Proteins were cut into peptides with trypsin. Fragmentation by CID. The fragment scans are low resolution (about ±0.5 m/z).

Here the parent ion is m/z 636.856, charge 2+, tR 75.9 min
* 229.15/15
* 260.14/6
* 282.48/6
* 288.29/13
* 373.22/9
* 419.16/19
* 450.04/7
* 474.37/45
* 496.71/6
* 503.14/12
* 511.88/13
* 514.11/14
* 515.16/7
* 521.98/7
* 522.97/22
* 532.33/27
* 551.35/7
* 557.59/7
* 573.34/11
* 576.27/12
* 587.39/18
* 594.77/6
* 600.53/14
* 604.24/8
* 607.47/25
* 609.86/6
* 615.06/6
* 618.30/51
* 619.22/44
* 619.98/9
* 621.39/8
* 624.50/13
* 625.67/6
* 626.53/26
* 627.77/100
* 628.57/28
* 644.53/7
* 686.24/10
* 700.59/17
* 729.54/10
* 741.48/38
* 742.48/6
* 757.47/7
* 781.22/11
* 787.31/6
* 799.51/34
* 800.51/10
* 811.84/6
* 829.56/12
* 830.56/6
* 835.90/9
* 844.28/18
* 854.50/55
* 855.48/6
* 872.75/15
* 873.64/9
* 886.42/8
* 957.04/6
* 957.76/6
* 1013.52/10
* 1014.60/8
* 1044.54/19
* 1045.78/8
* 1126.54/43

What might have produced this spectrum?
DLSQELIDVIK
Conf.: 99%

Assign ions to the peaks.
229.15 b2 | 260.14 y2 | 288.29 a3 | 474.37 y4 | 522.97 y9(2+) | 573.34 b5 | 587.39 y5 | 627.77 p-H2O(2+) | 686.24 b6 | 700.59 y6 | 799.51 b7 | 800.51 b7 iso1 | 829.56 y7 | 830.56 y7 iso1 | 957.76 y8 | 1013.52 b9 | 1014.60 b9 iso1 | 1044.54 y9 | 1126.54 b10

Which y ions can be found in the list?
y2, y4, y5, y6, y7, y8 and y9.

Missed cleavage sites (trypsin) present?
No site was missed.

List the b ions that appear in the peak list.
b2, b5, b6, b7, b9 and b10.